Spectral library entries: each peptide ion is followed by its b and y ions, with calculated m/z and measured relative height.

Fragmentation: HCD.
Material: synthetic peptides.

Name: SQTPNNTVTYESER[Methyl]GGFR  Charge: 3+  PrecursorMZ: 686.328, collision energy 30
175.119	1	y(1)
216.098	27	b(2)
317.146	9	b(3)
411.714	1	y(7)^2
436.230	1	y(4)
557.767	2	y(9)^2
606.347	1	y(5)
608.291	8	y(10)^2
657.826	9	y(11)^2
708.349	9	y(12)^2
765.371	12	y(13)^2
822.392	13	y(14)^2
870.919	100	y(15)^2
921.442	35	y(16)^2

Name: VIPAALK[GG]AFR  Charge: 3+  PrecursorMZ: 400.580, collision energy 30
175.119	17	y(1)
213.160	27	b(2)
318.185	3	y(4)^2
322.187	19	y(2)
374.727	6	y(5)^2
393.224	47	y(3)
410.245	5	y(6)^2
445.764	4	y(7)^2
494.290	72	y(8)^2
635.362	42	y(4)
748.446	32	y(5)
819.484	100	y(6)
890.521	82	y(7)

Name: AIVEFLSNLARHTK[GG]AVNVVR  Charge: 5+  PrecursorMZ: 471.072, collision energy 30
175.119	27	y(1)
185.128	38	b(2)
274.187	32	y(2)
284.197	13	b(3)
373.256	18	y(3)
413.239	9	b(4)
487.299	23	y(4)
560.308	82	b(5)
598.015	42	y(15)^3
647.038	55	y(16)^3
647.379	100	y(10)^2
657.404	23	y(6)
682.897	25	y(11)^2
690.052	36	y(17)^3
739.439	14	y(12)^2
796.461	16	y(13)^2
839.977	64	y(14)^2
896.519	13	y(15)^2